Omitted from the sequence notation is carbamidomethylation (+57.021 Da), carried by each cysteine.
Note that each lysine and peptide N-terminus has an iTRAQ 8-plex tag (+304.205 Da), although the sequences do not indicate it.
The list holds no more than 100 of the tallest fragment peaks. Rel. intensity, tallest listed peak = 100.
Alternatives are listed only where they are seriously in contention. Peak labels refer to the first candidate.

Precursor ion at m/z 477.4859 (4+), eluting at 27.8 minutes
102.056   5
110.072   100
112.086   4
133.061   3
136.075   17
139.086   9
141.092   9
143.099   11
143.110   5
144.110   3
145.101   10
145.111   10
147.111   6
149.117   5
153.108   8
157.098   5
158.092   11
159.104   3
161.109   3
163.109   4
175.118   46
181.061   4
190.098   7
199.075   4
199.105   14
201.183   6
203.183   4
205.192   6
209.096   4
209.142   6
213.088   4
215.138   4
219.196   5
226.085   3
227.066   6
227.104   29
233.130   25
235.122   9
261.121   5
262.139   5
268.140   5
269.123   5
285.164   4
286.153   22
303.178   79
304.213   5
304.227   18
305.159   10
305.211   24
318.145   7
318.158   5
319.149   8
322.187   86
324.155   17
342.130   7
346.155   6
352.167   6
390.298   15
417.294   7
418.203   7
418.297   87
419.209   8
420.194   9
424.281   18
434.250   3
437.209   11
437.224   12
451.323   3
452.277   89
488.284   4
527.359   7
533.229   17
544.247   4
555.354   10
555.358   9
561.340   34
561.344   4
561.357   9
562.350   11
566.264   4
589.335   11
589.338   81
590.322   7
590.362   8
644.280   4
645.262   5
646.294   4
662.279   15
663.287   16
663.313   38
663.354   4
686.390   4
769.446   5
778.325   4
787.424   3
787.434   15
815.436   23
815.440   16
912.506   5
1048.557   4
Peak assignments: 175.118 (y1), 303.178 (y2), 418.203 (y3), 533.229 (y4), 662.279 (y5), 452.277 (b1), 589.338 (b2), 686.390 (b3), 815.436 (b4), 158.092 (y1-NH3), 285.164 (y2-H2O), 286.153 (y2-NH3), 424.281 (a1), 561.344 (a2), 787.434 (a4), 318.145 (int(PYG)), 324.155 (int(PEP)), 110.072 (immonium H), 112.086 (immonium R-NH3), 136.075 (immonium Y), 305.211 (tag ion)
Potential peptides: {"FHPEPYGLEDDQR": 0.99}
Chemical formula: C78[13C]7H123N22[15N]O27
Calculated monoisotopic mass: 1905.9164 Da
Error: -1.0 ppm
Matched intensity: 43%
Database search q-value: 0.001
Protein match: Catenin delta 1 (CTNND1, A0ABI8A0H2)
Taxon: Felis catus

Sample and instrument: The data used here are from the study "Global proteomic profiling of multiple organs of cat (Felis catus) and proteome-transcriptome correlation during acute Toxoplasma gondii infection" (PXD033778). Sample: Felis catus. Digestion enzyme: trypsin. Data were collected on TripleTOF 5600.